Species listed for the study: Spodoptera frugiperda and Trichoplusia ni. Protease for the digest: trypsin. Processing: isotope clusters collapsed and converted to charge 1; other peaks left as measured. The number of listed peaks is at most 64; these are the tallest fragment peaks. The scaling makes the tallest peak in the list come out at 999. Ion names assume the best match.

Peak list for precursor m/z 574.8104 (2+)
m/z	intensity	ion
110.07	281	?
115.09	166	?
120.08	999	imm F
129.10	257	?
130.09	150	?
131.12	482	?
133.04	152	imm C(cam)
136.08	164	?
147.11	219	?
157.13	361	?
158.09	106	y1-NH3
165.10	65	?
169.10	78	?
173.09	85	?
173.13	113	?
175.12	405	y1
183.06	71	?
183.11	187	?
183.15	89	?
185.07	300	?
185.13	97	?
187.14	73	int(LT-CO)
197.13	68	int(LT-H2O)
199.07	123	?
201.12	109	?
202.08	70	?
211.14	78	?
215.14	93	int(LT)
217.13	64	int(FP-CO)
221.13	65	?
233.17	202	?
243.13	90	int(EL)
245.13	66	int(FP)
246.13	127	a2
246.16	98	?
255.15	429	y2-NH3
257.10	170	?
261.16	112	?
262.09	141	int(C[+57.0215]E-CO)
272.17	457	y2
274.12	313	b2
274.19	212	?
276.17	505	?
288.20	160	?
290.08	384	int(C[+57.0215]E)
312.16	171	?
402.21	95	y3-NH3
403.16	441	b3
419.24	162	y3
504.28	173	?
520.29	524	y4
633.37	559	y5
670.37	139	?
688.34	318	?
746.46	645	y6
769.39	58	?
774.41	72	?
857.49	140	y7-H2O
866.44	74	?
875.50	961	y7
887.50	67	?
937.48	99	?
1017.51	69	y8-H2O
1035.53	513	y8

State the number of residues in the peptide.
Residues: 9.

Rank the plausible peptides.
IC[+57.0215]ELLTFPR
Est. probability: 0.99

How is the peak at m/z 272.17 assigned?
Ion: y2. m/z: 272.17. Corresponds to the last 2 residues (PR), charge 1+.

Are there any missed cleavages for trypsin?
No missed sites.

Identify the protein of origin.
Serine/threonine-protein phosphatase 4 regulatory subunit 2 (LOC118267653, A0A9R0EIX6, Spodoptera frugiperda), residues 105 to 113 (not unique: other genes encoding it, 1).